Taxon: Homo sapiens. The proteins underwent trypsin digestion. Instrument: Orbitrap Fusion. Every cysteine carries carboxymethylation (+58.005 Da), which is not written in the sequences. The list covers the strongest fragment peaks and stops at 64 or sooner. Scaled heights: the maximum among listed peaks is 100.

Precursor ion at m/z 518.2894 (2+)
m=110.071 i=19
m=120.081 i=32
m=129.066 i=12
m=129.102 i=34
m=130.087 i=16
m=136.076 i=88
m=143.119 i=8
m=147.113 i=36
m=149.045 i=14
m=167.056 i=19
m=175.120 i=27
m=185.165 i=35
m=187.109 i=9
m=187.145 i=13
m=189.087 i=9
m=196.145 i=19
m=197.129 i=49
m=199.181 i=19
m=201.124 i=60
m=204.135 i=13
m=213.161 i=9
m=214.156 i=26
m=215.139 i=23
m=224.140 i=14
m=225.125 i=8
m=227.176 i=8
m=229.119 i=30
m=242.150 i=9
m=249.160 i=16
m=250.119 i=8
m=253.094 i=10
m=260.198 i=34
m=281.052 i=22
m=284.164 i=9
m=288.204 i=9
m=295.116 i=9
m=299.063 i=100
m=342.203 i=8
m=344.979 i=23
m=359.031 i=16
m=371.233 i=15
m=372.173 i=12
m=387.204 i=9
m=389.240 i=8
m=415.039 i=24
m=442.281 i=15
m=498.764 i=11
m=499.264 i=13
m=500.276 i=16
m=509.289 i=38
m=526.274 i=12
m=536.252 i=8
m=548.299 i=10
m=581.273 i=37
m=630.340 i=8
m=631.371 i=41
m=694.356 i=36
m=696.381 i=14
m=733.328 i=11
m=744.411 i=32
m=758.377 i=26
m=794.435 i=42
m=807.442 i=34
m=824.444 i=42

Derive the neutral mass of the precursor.
With 1.00728 as the proton mass, (m/z − 1.00728) × 2 = 1034.564 Da.

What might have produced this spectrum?
  QLYLEELK 0.98

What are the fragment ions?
[(136.076, "imm Y"), (794.435, "y6"), (631.371, "y5"), (509.289, "prec-H2O²⁺"), (147.113, "y1"), (260.198, "y2"), (129.102, "y1-H2O"), (758.377, "b6-H2O"), (214.156, "a2"), (130.087, "y1-NH3"), (500.276, "y4-H2O"), (371.233, "y3-H2O"), (224.140, "b2-H2O"), (242.150, "b2"), (387.204, "b3-H2O"), (225.125, "b2-NH3"), (389.240, "y3")]
Further peaks fit a co-eluting peptide: DILIQYDR [z=2] - y1 175.120, b2 229.119, b3 342.203, y4 581.273, y5 694.356, y6 807.442